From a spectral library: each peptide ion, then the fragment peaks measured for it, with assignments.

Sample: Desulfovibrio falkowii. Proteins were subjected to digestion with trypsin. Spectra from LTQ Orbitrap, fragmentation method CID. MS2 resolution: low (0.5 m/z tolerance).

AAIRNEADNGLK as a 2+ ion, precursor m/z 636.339
253.20 <6%>
260.27 <7%> "y2"
262.06 <4%>
310.37 <4%>
310.99 <4%>
316.79 <5%>
375.11 <3%>
414.20 <9%> "y4-17"
431.14 <36%> "y4 or y8^2"
433.15 <7%>
434.94 <8%>
438.68 <6%>
442.83 <4%>
477.80 <4%>
489.85 <4%>
498.08 <7%>
498.86 <4%>
505.10 <6%>
507.19 <11%>
508.89 <11%> "y9^2"
522.36 <9%>
526.03 <14%>
538.72 <8%>
540.82 <15%>
541.55 <5%>
548.80 <14%>
556.84 <19%>
562.96 <5%>
566.70 <7%>
571.69 <12%>
572.30 <6%>
573.04 <4%>
576.49 <15%>
577.34 <21%>
580.04 <6%>
581.18 <5%>
589.62 <8%>
591.14 <19%>
592.09 <9%>
601.30 <11%>
608.50 <15%>
611.04 <7%>
613.79 <10%>
617.38 <16%> "y6"
618.43 <33%>
619.12 <4%>
621.41 <9%>
625.78 <4%>
627.12 <51%>
627.82 <98%> "precursor-18^2"
628.49 <7%>
638.81 <20%>
639.62 <19%>
644.86 <8%>
645.85 <16%>
653.93 <25%>
655.26 <41%> "b6"
656.13 <18%> "b6 13C"
666.20 <14%>
668.79 <4%>
671.16 <7%>
672.90 <5%>
673.78 <9%>
674.58 <11%>
682.94 <6%>
686.82 <4%>
688.76 <5%>
697.49 <4%>
698.47 <7%>
715.16 <4%>
726.25 <4%>
744.22 <13%>
769.35 <5%>
779.24 <5%>
780.47 <8%>
791.16 <9%>
794.36 <9%>
841.53 <100%> "b8"
842.31 <7%>
860.69 <5%>
874.43 <18%>
882.33 <16%>
887.51 <5%>
889.27 <3%>
906.52 <4%>
930.97 <6%>
955.21 <9%>
956.62 <18%>
1013.24 <26%>
1015.63 <4%>
1017.72 <5%>
1041.89 <5%>
1080.40 <4%>
1090.85 <7%>
1096.63 <8%>
1097.61 <6%>
1098.37 <4%>
1125.72 <38%> "b11"
1126.80 <42%>
1143.97 <4%>
Chance of being right: 99%

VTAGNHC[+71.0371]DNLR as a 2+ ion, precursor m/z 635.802
379.92 <1%>
402.38 <11%> "y3"
403.37 <2%> "y3 13C"
405.46 <1%>
408.35 <1%>
414.64 <1%>
426.22 <1%>
435.38 <1%>
441.68 <5%>
446.60 <1%>
471.73 <4%>
474.22 <2%>
483.09 <1%>
489.42 <1%>
500.52 <20%> "y8^2"
503.97 <2%>
507.10 <1%>
509.05 <1%>
517.20 <5%> "y4"
527.08 <7%>
528.17 <3%>
529.28 <1%>
535.94 <49%> "y9^2"
536.85 <1%>
541.00 <4%>
543.90 <1%>
554.06 <1%>
555.62 <1%>
562.30 <4%> "b6-18"
563.47 <5%>
565.67 <1%>
566.51 <2%>
569.12 <2%>
571.66 <3%>
572.59 <4%>
574.51 <2%>
577.78 <6%>
580.21 <2%> "b6"
580.83 <2%>
583.00 <5%>
586.47 <28%> "y10^2"
588.53 <2%>
589.44 <1%>
591.22 <8%>
592.09 <3%>
595.40 <2%>
598.88 <1%>
600.44 <2%>
601.22 <4%>
606.49 <10%>
616.26 <3%>
618.15 <27%>
618.83 <5%>
619.81 <3%>
621.11 <2%>
626.64 <20%>
627.30 <100%> "precursor-18^2"
628.36 <1%>
631.94 <1%>
653.80 <5%>
654.58 <2%>
655.35 <2%>
669.30 <1%>
671.29 <2%>
687.77 <3%>
691.43 <15%> "y5"
692.58 <3%> "y5 13C"
698.21 <2%>
737.38 <2%> "b7-17"
740.89 <1%>
754.42 <1%>
790.59 <2%>
828.53 <12%> "y6"
832.32 <2%>
852.31 <1%>
868.98 <15%>
869.83 <6%>
870.64 <2%>
908.45 <2%>
932.61 <1%>
942.46 <2%> "y7"
966.55 <1%>
978.78 <1%>
995.17 <4%>
999.43 <4%> "y8"
1039.47 <1%>
1070.50 <4%> "y9"
1071.71 <3%>
1078.00 <2%>
1079.60 <1%>
1083.37 <1%>
1096.44 <3%> "b10"
1171.95 <2%>
Chance of being right: 99%

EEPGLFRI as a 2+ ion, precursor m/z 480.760
170.52 <3%>
175.70 <3%>
184.82 <2%>
221.28 <2%>
240.73 <11%>
252.09 <2%>
254.77 <2%>
258.60 <7%>
259.25 <3%>
288.04 <20%> "y2"
303.87 <5%>
311.11 <3%>
324.16 <3%>
327.32 <4%>
328.61 <15%>
331.10 <8%>
341.55 <2%>
351.76 <100%> "y6^2"
352.73 <2%>
353.78 <4%>
361.75 <2%>
363.04 <2%>
367.26 <6%>
368.32 <2%>
382.17 <7%>
390.73 <2%>
394.82 <11%>
396.70 <8%>
400.99 <2%>
403.40 <5%>
404.66 <6%>
406.13 <11%>
406.88 <2%>
409.08 <2%>
414.83 <5%>
417.29 <2%>
417.90 <4%>
419.50 <4%>
420.82 <3%>
426.16 <3%>
430.89 <4%>
432.80 <5%>
434.23 <10%>
435.35 <48%> "y3"
436.29 <5%> "y3 13C"
437.40 <2%>
441.62 <2%>
443.90 <12%>
444.77 <3%>
448.44 <2%>
449.08 <5%>
453.18 <4%>
456.63 <2%>
457.53 <7%>
461.08 <4%>
462.00 <12%>
462.94 <5%>
469.71 <9%>
471.24 <12%>
471.93 <10%> "precursor-18^2"
488.85 <2%>
498.51 <3%>
499.45 <4%>
501.04 <2%>
507.68 <28%>
508.30 <16%> "b5-18"
510.26 <2%>
512.57 <2%>
517.43 <4%>
518.85 <3%>
521.56 <4%>
530.90 <6%>
538.64 <3%>
548.72 <5%>
554.21 <12%>
557.19 <2%>
560.78 <2%>
567.32 <6%>
569.51 <3%>
575.39 <2%>
584.12 <2%>
600.17 <3%>
603.99 <4%>
605.58 <8%>
612.70 <3%>
619.23 <2%>
627.09 <4%>
627.86 <27%>
645.86 <2%>
648.86 <2%>
654.05 <5%>
655.01 <21%>
659.89 <3%>
685.69 <2%>
690.30 <2%>
702.41 <40%> "y6"
739.40 <3%>
792.20 <2%>
811.38 <3%> "b7-18"
951.59 <3%>
Chance of being right: 99%

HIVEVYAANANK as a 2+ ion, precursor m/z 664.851
221.01 <4%>
223.38 <8%>
250.91 <10%> "b2"
332.52 <4%>
351.29 <6%>
379.33 <7%>
417.09 <4%>
429.18 <3%> "y4-17"
438.13 <6%>
446.41 <5%> "y4"
461.91 <5%>
501.19 <4%>
503.00 <3%>
504.68 <4%>
507.81 <6%>
518.16 <7%>
530.77 <12%>
532.25 <6%>
534.14 <7%>
550.06 <10%>
560.49 <7%>
563.27 <5%>
565.54 <5%>
570.74 <6%>
571.59 <8%>
574.77 <19%>
576.49 <16%>
578.53 <17%> "b5"
584.72 <7%>
587.47 <5%>
592.66 <11%>
597.73 <5%>
601.33 <6%>
606.65 <7%>
607.62 <7%>
610.86 <3%>
612.18 <9%>
616.65 <3%>
618.42 <15%>
619.29 <5%>
620.58 <15%>
624.42 <4%>
626.92 <10%>
629.68 <8%>
637.23 <16%>
638.87 <3%>
639.58 <6%>
642.60 <12%>
646.34 <38%>
647.31 <4%>
648.22 <9%>
653.18 <8%>
655.34 <63%>
656.24 <17%>
657.48 <7%>
659.53 <5%>
668.76 <11%>
678.81 <3%>
681.61 <9%>
683.17 <51%>
684.69 <9%>
698.93 <5%>
703.63 <3%>
704.51 <5%>
705.82 <8%>
710.62 <8%>
717.48 <6%>
720.95 <8%>
729.76 <6%>
731.21 <5%>
732.27 <18%>
738.54 <14%>
751.43 <12%> "y7"
801.35 <3%>
831.59 <3%>
850.23 <16%> "y8"
864.94 <7%>
866.73 <3%>
885.18 <3%>
888.84 <12%>
903.05 <4%>
907.25 <3%>
912.75 <5%>
979.53 <4%>
980.31 <5%>
987.66 <6%>
999.38 <8%>
1051.80 <11%>
1063.12 <8%>
1068.42 <8%> "b10"
1069.34 <4%> "b10 13C"
1078.45 <100%> "y10"
1079.15 <19%>
1135.69 <7%>
1164.41 <5%>
1174.19 <14%>
1181.27 <5%>
1181.96 <9%>
1183.34 <18%>
1199.76 <4%>
Chance of being right: 99%

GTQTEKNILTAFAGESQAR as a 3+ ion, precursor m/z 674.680
246.37 <22%> "y2"
248.01 <6%>
373.55 <12%>
374.40 <21%> "y3"
461.35 <10%> "y4"
468.98 <10%> "y9^2"
488.90 <6%>
499.21 <4%>
503.98 <7%>
509.56 <5%>
522.98 <14%>
534.81 <29%>
545.62 <4%>
557.83 <7%>
561.31 <10%>
568.15 <4%>
570.31 <11%>
579.09 <35%>
586.21 <9%>
587.86 <5%>
588.77 <10%>
590.48 <8%> "y5"
606.04 <16%>
606.67 <6%>
609.56 <4%>
614.86 <43%>
615.95 <5%>
617.92 <16%>
623.83 <15%>
628.89 <15%>
630.48 <17%> "y6-17"
631.62 <15%>
641.41 <13%>
643.44 <30%>
644.51 <10%>
647.38 <100%> "y6"
650.96 <5%>
652.56 <34%>
653.18 <50%> "b12^2"
653.96 <10%>
654.84 <5%>
656.45 <15%>
657.31 <12%>
658.93 <7%>
662.78 <7%>
665.77 <15%>
668.50 <7%>
677.07 <23%>
678.14 <8%>
679.53 <36%> "b13-18^2"
688.36 <42%> "b13^2"
689.09 <8%>
693.01 <21%>
693.65 <16%>
698.68 <7%>
701.43 <6%> "y7-17"
704.89 <4%>
707.52 <16%>
715.16 <10%>
716.35 <23%>
716.99 <23%> "b14^2"
718.37 <27%> "y7"
735.47 <6%>
741.47 <8%> "b7-18"
759.56 <8%> "b7"
761.14 <12%>
770.65 <6%>
772.48 <12%> "b15-18^2"
781.31 <82%> "b15^2"
799.55 <9%>
806.36 <5%>
811.31 <18%>
815.56 <7%>
816.27 <6%>
825.12 <87%> "b16^2"
826.77 <17%>
832.90 <16%>
845.25 <7%>
856.30 <6%>
857.71 <11%>
865.15 <17%>
865.80 <14%>
873.98 <21%>
878.78 <6%>
888.64 <47%>
889.56 <35%>
924.51 <40%> "b18^2"
936.60 <5%> "y9"
969.70 <9%>
982.04 <11%>
1027.29 <4%>
1035.20 <5%>
1049.52 <4%>
1123.17 <5%>
1127.15 <8%>
1216.69 <8%>
1221.36 <6%>
1375.53 <5%>
1432.31 <5%>
1505.35 <4%>
Chance of being right: 99%

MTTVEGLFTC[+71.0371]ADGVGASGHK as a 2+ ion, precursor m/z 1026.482
325.17 <11%>
454.24 <17%>
481.36 <14%> "y5-18"
556.57 <38%> "y6"
589.07 <21%>
637.09 <58%>
668.60 <7%>
696.13 <21%>
703.81 <15%>
711.99 <33%>
720.83 <7%>
782.61 <19%>
827.54 <99%> "y9"
863.06 <7%>
880.53 <18%> "y10-18"
898.29 <41%> "y10"
898.91 <14%>
910.37 <14%>
917.45 <40%>
933.71 <28%>
954.12 <25%>
961.87 <36%>
966.66 <5%>
982.57 <61%>
995.54 <50%>
1000.52 <11%>
1004.54 <28%>
1007.94 <77%>
1009.01 <67%>
1016.37 <15%>
1028.68 <49%>
1037.44 <43%>
1040.51 <9%>
1043.42 <57%>
1044.52 <22%>
1046.78 <50%>
1060.90 <24%>
1061.80 <24%>
1072.55 <32%> "y11"
1077.77 <27%>
1078.64 <7%>
1082.25 <20%>
1085.49 <24%>
1120.96 <17%>
1136.62 <11%> "b10-18"
1143.27 <21%>
1143.97 <26%>
1155.32 <7%>
1173.55 <68%> "y12"
1180.34 <18%>
1194.93 <40%>
1198.69 <24%>
1227.60 <24%>
1237.00 <6%>
1237.84 <13%>
1238.78 <10%>
1278.39 <22%>
1281.74 <10%>
1305.16 <7%>
1320.24 <19%>
1385.36 <15%>
1400.95 <21%>
1415.25 <22%>
1426.99 <36%>
1454.14 <37%>
1472.04 <30%>
1478.43 <32%>
1482.34 <11%>
1494.47 <20%>
1496.37 <12%>
1544.79 <44%>
1567.76 <24%>
1570.16 <100%>
1580.77 <21%>
1606.62 <30%>
1619.78 <21%> "y16"
1631.64 <14%>
1678.71 <55%>
1768.99 <38%> "b18"
1786.61 <8%>
1807.78 <26%>
1838.42 <44%>
1847.43 <13%>
1881.45 <6%>
1891.50 <17%>
1914.42 <28%>
1928.47 <28%>
1941.54 <27%>
1943.40 <79%>
1969.84 <31%>
1974.79 <52%>
1990.11 <38%>
1993.31 <10%>
1999.70 <23%>
Chance of being right: 99%